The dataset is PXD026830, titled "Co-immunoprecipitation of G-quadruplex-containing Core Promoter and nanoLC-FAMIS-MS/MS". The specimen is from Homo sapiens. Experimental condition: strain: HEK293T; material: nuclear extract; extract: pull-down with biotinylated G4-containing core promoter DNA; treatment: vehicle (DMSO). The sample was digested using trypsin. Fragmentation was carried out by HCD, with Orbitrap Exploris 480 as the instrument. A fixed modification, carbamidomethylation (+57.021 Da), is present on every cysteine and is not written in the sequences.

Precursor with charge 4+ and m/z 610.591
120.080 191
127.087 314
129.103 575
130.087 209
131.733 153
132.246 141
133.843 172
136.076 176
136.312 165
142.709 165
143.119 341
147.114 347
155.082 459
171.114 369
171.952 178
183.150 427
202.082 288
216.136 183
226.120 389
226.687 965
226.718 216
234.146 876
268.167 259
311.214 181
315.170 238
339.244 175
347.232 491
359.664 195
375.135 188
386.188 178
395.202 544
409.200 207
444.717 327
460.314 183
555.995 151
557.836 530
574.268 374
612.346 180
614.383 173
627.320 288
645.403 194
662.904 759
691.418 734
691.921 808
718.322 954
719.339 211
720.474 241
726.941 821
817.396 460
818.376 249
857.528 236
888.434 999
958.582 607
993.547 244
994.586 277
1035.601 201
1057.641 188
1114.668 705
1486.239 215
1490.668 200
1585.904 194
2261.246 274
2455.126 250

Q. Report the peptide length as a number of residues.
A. It contains 23 residues.

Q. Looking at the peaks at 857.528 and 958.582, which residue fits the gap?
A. The two peaks differ by 101.054; this matches threonine (T), residue mass 101.048.

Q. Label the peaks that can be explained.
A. y1 = 147.114, y2 = 234.146, y3 = 347.232, y4 = 460.314, y6 = 720.474, y7 = 857.528, y8 = 958.582, y9 = 1057.641, y10 = 1114.668, y10²⁺ = 557.836, y11²⁺ = 614.383, y12²⁺ = 662.904, y13²⁺ = 691.418, y14²⁺ = 726.941, b2 = 202.082, b3 = 315.170, b6 = 718.322, b6²⁺ = 359.664, b7 = 817.396, b7²⁺ = 409.200, b8 = 888.434, b8²⁺ = 444.717, y1-H2O = 129.103, y1-NH3 = 130.087, y2-H2O = 216.136, internal GP-CO = 127.087, internal VA-CO = 143.119, internal GP = 155.082, internal VA = 171.114, internal AGP = 226.120, internal GPL = 268.167, internal DCV = 375.135, internal THF = 386.188, immonium F = 120.080, y13²⁺ isotope = 691.921

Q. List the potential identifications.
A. NSLKDCVAVAGPLGVTHFLILSK
Estimated probability: 0.99

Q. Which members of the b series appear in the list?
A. b2, b3, b6, b7 and b8.

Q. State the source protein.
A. Suppressor of SWI4 1 homolog (PPAN, Q9NQ55), residues 68 to 90.

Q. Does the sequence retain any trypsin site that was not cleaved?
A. 1 in total, after K4.